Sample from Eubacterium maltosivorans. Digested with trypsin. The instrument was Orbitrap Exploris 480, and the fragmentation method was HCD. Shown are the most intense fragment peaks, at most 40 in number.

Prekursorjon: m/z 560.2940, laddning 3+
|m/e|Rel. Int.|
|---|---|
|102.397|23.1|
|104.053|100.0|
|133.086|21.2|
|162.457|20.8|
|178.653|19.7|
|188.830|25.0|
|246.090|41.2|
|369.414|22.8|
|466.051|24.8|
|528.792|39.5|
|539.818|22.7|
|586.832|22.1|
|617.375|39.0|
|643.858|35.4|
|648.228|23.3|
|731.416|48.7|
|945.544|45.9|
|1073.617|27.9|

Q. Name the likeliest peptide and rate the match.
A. MNFNVQTLNNISKR (99%)

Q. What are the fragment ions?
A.
immonium M	104.05
b2	246.09
y9-NH3 2+	528.79
y10 2+	586.83
y5	617.38
y11 2+	643.86
y6	731.42
y8	945.54
y9	1073.62

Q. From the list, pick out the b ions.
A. b2.